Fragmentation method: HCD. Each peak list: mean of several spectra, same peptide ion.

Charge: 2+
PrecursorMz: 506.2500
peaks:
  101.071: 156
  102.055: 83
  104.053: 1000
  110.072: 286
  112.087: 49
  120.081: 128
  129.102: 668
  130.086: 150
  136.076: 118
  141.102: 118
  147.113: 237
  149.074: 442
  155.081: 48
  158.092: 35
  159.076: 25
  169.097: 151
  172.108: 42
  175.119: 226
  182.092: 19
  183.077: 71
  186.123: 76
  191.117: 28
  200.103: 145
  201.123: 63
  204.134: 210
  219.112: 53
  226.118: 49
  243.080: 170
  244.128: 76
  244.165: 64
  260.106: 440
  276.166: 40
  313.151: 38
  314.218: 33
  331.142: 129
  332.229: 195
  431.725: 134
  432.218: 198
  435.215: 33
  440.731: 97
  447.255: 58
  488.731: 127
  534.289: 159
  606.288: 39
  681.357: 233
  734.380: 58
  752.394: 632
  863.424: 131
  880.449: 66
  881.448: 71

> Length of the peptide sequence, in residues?
9 residues.

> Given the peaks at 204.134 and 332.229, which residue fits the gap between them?
Delta = 128.095; match: lysine (K) (residue mass 128.095).

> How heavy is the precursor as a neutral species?
In daltons, 1010.485, from (m/z − 1.00728) × 2.

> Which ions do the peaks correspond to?
101.071 is imm(Q) | 104.053 is imm(M) | 120.081 is imm(F) | 129.102 is y1-H2O+ | 130.086 is y1-NH3+ | 147.113 is y1+ | 172.108 is int(QA-CO) | 186.123 is y2-H2O+ | 191.117 is int(AF-CO) | 200.103 is int(QA) | 204.134 is y2+ | 219.112 is int(AF) | 243.080 is b2-NH3+ | 244.128 is int(DK) | 260.106 is b2+ | 314.218 is y3-H2O+ | 331.142 is b3+ | 332.229 is y3+ | 431.725 is y8-H2O++ | 432.218 is y8-NH3++ | 440.731 is y8++ | 447.255 is y4+ | 534.289 is y5+ | 681.357 is y6+ | 734.380 is y7-H2O+ | 752.394 is y7+ | 863.424 is y8-NH3+ | 880.449 is y8+ | 881.448 is y8+ 13C

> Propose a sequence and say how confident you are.
#1 MQAFSDKGK, secure, 99%

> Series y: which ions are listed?
y1, y2, y3, y4, y5, y6, y7 and y8.

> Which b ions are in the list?
b2 and b3.